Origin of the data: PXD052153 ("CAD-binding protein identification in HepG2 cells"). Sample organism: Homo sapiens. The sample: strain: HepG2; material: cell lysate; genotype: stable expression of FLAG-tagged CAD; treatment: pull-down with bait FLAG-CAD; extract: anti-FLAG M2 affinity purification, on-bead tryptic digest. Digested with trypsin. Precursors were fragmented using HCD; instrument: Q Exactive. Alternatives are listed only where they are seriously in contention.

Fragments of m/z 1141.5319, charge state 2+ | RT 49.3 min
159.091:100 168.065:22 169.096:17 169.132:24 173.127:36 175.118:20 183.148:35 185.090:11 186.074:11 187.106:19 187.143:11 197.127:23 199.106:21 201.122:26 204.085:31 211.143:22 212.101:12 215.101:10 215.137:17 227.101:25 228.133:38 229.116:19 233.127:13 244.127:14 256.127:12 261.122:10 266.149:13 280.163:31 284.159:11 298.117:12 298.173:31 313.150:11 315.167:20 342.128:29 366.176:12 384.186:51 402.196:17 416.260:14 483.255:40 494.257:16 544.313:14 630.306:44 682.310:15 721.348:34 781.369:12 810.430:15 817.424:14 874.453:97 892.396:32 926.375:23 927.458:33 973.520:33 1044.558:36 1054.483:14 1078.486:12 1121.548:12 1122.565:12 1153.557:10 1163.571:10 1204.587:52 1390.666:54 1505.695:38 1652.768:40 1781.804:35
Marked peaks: y1 +R 175.118 | y3 +QL 416.260 | y4 +Q 544.313 | y6 +C[Carbamidomethyl]I 817.424 | y7 +G 874.453 | y8 +V 973.520 | y9 +A 1044.558 | y10 +C[Carbamidomethyl] 1204.587 | y11 +W 1390.666 | y12 +D 1505.695 | y13 +F 1652.768 | y14 +E 1781.804 | b2 +[Carbamidomethyl]-IG 228.133 | b3 +S 315.167 | b4 +S 402.196 | b6 +VE 630.306 | b8 +FD 892.396 | b9 +W 1078.486 | b4-H2O 384.186 | b5-H2O 483.255 | SV-H2O internal 169.096 | SV internal 187.106 | VE-CO internal 201.122 | VE internal 229.116 | immonium W 159.091
Proposed peptides:
1) [Carbamidomethyl]-IGSSVEFDWC[Carbamidomethyl]AVGC[Carbamidomethyl]IQQLR (0.75)
Measured neutral mass: 2281.049 Da